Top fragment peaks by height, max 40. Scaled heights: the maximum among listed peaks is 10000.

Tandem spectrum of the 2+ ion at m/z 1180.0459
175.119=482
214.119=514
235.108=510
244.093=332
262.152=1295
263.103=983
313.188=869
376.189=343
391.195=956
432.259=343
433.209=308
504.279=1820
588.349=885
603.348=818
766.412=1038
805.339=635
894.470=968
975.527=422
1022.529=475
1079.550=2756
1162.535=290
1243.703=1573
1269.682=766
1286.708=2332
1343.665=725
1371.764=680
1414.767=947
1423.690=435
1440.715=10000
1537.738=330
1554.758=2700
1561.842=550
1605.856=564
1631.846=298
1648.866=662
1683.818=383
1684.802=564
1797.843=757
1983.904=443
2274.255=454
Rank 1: DFLGENENPYTGQQYVLESR
Conf.: near certain, 99%
Runners-up: none close
PTMs: none | Chemical formula: C103H151N27O37 | Mass error: +0.4 ppm | Bond coverage: 16 of 19 | Neutral mass: 2358.077 Da
Explained peaks: y12 1440.715; y9 1079.550; y13 1554.758; y4 504.279; y2 262.152; y6 766.412; b2 263.103; y7 894.470; y3 391.195; y5 603.348; y15 1797.843; y11 1343.665; b7 805.339; a2 235.108; y1 175.119; y8 1022.529; y17 1983.904; y12-NH3 1423.690; b3 376.189; EN internal 244.093; y13-NH3 1537.738; b4 433.209

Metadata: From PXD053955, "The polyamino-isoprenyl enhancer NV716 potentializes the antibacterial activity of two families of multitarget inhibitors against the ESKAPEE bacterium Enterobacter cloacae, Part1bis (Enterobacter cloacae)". The origin of the sample is Enterobacter cloacae. Experimental condition: strain: ATCC 23355; material: cell lysate; extract: streptavidin enrichment of click-labelled proteins. Digestion of the proteins employed trypsin. The mass spectrometer used for acquisition was Q Exactive Plus. The peak lists were processed by MaxQuant, which moves fragments of known charge to their 1+ m/z.